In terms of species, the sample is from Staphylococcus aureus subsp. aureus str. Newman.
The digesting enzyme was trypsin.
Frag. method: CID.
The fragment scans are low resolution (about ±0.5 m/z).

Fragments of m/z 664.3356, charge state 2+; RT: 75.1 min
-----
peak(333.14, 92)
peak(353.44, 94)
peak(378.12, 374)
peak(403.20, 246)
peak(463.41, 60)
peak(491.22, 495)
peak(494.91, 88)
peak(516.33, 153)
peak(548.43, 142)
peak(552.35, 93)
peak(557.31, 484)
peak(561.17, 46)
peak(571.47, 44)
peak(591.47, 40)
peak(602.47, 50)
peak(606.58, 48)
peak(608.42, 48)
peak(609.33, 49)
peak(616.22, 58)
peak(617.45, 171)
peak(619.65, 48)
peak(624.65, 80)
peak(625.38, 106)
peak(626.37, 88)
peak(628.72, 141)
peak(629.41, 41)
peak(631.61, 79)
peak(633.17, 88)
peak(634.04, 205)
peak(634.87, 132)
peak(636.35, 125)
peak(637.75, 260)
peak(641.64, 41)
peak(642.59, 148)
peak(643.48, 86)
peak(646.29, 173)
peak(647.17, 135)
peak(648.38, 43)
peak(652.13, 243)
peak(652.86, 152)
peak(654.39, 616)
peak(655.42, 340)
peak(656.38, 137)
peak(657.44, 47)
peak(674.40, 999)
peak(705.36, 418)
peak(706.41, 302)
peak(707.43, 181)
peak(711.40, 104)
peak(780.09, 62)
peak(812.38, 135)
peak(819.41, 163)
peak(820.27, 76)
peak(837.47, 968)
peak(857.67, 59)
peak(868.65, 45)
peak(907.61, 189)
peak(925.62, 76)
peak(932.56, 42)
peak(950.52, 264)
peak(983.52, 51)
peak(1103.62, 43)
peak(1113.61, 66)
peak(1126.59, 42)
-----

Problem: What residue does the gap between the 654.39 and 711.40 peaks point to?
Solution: Observed difference: 57.01. Matching residue: glycine (G). Residue mass: 57.02.

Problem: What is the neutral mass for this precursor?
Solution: 1326.657 Da, the result of (m/z minus 1.00728) times 2.

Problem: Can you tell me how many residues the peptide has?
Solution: It has 11 residues.

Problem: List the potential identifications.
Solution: DVYLYGTINNR
Conf.: very strong
Other possibilities: none close

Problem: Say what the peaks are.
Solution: y3 +NNR 403.20 | y4 +I 516.33 | y5 +T 617.45 | y6 +G 674.40 | y7 +Y 837.47 | y8 +L 950.52 | y9 +Y 1113.61 | y9^2+ 557.31 | b3 +DVY 378.12 | b4 +L 491.22 | b5 +Y 654.39 | b6 +G 711.40 | b7 +T 812.38 | b8 +I 925.62 | y7-H2O 819.41 | y8-H2O 932.56 | y9-H2O^2+ 548.43 | b5-H2O 636.35 | y7-H2O isotope 820.27

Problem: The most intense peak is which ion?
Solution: Assignment for m/z 674.40: y6, i.e. the last 6 residues (GTINNR), charge 1+.

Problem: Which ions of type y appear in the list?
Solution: y3, y4, y5, y6, y7, y8 and y9.

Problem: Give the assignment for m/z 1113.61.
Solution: The identity of the m/z 1113.61 peak is y9: the last 9 residues (YLYGTINNR), charge 1+.

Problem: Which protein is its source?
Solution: Bifunctional autolysin (atl, P0C5Z8), residues 911 to 921; the same sequence is also encoded elsewhere (other genes: 17).